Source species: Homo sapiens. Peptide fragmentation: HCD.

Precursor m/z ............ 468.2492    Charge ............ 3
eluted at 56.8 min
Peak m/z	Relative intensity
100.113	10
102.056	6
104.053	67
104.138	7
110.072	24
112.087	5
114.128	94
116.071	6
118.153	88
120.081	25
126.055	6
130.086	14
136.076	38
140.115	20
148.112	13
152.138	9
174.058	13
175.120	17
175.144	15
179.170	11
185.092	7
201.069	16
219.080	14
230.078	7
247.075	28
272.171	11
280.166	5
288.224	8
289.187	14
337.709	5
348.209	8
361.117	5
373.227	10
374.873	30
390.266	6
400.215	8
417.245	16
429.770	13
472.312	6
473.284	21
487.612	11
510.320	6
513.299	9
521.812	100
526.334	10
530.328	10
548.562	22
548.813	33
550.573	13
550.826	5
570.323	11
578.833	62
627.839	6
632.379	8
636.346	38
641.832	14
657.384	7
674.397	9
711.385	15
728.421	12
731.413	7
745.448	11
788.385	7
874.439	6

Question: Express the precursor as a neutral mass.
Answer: The calculation (m/z − 1.00728) × 3 returns 1401.726 Da.

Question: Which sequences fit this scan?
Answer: MDNPSLAFVRPR
Probability: 99%

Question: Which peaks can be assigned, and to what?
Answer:
ion	m/z
y1	175.120
y2	272.171
y5++	337.709
y6	745.448
y6++	373.227
y7++	429.770
y8++	473.284
y9++	521.812
y9+++	348.209
y10++	578.833
y11++	636.346
b2	247.075
b3	361.117
y4-NH3	510.320
y5-NH3	657.384
y6-NH3	728.421
y9-NH3++	513.299
y10-NH3++	570.323
y11-NH3++	627.839
a2	219.080
int. PS	185.092
int. DN	230.078
imm. M	104.053
imm. R-NH3	112.087
imm. F	120.081